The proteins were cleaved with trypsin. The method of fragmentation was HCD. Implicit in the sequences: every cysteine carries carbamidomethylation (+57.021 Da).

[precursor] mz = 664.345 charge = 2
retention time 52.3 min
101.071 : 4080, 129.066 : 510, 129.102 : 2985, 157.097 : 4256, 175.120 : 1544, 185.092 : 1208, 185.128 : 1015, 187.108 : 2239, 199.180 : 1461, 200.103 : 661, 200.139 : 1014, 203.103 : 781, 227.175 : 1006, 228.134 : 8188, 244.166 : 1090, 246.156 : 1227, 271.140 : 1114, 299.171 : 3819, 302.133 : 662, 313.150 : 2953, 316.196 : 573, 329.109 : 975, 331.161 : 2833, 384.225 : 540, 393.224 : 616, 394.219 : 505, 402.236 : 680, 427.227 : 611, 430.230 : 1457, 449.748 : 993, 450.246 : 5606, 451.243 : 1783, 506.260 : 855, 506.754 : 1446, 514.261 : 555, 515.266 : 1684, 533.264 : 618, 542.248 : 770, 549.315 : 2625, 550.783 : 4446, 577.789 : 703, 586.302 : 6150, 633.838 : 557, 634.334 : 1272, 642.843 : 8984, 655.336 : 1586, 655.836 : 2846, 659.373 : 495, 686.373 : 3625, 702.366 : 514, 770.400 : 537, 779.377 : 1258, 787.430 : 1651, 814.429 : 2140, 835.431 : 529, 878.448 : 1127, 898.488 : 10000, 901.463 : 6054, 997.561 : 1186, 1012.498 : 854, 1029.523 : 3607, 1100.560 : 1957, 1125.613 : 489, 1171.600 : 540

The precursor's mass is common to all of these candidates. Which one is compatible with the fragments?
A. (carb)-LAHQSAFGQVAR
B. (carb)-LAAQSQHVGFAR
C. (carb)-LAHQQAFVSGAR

Answer: B ((carb)-LAAQSQHVGFAR). b and y ions matched: 9 for A, 21 for B and 9 for C.

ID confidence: very high
Fragment annotation: b(2) 228.134, y(11)²⁺ 586.302, y(8) 901.463, y(4) 450.246, y(10)²⁺ 550.783, b(1) 157.097, immonium Q 101.071, b(3) 299.171, y(6) 686.373, y(9) 1029.523, a(1) 129.102, parent-NH3²⁺ 655.836, y(5) 549.315, y(7) 814.429, y(10) 1100.560, y(9)²⁺ 515.266, parent-H2O²⁺ 655.336, y(1) 175.120, y(9)-NH3²⁺ 506.754, b(7) 779.377, y(2) 246.156, b(8) 878.448, internal AAQ 271.140, a(2) 200.139, y(9)-H2O²⁺ 506.260, y(9)-NH3 1012.498, y(11)-NH3²⁺ 577.789, internal AQ 200.103, b(10)-NH3²⁺ 533.264, y(3) 393.224, b(4) 427.227, b(5) 514.261, y(11) 1171.600